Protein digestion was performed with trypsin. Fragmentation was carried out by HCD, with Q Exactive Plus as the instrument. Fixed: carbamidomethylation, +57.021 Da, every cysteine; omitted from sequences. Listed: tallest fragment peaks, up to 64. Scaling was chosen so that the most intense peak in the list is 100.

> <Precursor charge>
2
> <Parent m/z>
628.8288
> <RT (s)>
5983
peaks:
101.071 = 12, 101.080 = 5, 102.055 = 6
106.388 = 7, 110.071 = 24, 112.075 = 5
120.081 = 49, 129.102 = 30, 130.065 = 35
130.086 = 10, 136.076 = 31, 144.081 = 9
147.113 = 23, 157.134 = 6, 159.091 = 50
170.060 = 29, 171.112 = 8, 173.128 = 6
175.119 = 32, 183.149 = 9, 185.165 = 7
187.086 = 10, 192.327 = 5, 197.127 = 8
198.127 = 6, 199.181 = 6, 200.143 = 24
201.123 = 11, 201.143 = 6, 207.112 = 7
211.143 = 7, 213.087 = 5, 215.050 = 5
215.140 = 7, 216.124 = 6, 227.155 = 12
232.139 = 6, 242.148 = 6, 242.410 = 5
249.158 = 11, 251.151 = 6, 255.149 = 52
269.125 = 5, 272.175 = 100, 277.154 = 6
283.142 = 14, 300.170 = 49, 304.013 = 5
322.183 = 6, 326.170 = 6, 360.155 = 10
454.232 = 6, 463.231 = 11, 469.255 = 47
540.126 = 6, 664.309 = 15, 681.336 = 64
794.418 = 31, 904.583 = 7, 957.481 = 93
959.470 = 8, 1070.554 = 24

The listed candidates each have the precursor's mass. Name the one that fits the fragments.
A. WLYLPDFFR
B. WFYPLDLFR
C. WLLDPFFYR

WLYLPDFFR, choice A.

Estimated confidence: secure
Interpreted peaks: {"immonium F": 120.081, "immonium Y": 136.076, "immonium W": 159.091, "y1": 175.119, "LP-CO internal": 183.149, "LP internal": 211.143, "PD internal": 213.087, "LY-CO internal": 249.158, "a2": 272.175, "LY internal": 277.154, "b2": 300.170, "y2": 322.183, "LPD internal": 326.170, "PDF internal": 360.155, "b3": 463.231, "y3": 469.255, "y5-NH3": 664.309, "y5": 681.336, "y6": 794.418, "y7": 957.481, "y8": 1070.554}